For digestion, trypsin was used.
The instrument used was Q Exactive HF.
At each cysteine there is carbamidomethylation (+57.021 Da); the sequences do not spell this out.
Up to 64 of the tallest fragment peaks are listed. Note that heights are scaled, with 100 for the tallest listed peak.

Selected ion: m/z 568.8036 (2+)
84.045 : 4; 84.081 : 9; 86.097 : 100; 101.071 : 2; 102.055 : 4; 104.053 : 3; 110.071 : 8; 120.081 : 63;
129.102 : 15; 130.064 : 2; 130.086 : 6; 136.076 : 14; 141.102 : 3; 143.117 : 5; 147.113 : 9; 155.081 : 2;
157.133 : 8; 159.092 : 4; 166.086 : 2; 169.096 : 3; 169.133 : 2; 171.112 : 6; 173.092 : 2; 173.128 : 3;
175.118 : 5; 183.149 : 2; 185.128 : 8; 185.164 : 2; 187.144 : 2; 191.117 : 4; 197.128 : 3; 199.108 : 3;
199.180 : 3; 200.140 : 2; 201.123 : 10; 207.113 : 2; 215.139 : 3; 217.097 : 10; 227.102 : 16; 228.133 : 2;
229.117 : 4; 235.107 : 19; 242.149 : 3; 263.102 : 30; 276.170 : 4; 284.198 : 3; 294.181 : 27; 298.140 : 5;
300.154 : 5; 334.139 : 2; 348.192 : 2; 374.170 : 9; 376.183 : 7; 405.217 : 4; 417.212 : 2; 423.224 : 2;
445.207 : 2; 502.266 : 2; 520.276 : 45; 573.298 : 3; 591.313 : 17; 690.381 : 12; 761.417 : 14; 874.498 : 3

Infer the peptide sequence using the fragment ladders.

Precursor record: m/z 568.8036 | charge 2+ | neutral mass 1135.593 Da.

Reading from the C-terminal end, the y series starts at water plus a proton (19.018):
y1 147.113: +128.095 = K
y2 294.181: +147.068 = F
y3 423.224: +129.043 = E
y4 520.276: +97.052 = P
y5 591.313: +71.037 = A
y6 690.381: +99.068 = V
y7 761.417: +71.036 = A
y8 874.498: +113.081 = L/I
Step from the final y ion to the whole peptide (MH+): 262.10 = possibly D + F

b ions: N-terminus first, starting mass one proton (1.007):
b2 263.102: +262.095 = possibly D + F, or M + M
b3 376.183: +113.081 = L/I

The steps fix [gap 262.095]LAVAPEFK, where a mass stands for residues that they leave open. Each L may be isoleucine.

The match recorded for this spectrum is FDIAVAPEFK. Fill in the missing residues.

The gap of 262.095 is FD, calculated 262.095.
The peptide's calculated mass is 1135.591 Da.

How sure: 0.99
Explained peaks: 86.097 [imm(L/I)], 120.081 [imm(F)], 520.276 [y4], 263.102 [b2], 294.181 [y2], 235.107 [a2], 591.313 [y5], 227.102 [internal-PE], 129.102 [y1-H2O], 761.417 [y7], 690.381 [y6], 201.123 [internal-DI-CO], 84.081 [imm(K-NH3)], 147.113 [y1], 374.170 [internal-PEF], 185.128 [internal-IA], 157.133 [internal-IA-CO], 376.183 [b3], 130.086 [y1-NH3], 171.112 [internal-AV], 143.117 [internal-AV-CO], 300.154 [internal-DIA], 298.140 [internal-APE], 229.117 [internal-DI], 276.170 [y2-H2O], 84.045 [imm(E-H2O)], 102.055 [imm(E)], 405.217 [y3-H2O], 242.149 [internal-AVA], 874.498 [y8], 141.102 [internal-AP-CO], 199.108 [internal-PE-CO], 169.096 [internal-AP], 573.298 [y5-H2O], 284.198 [internal-IAV], 423.224 [y3], 445.207 [internal-APEF], 348.192 [a3], 502.266 [y4-H2O]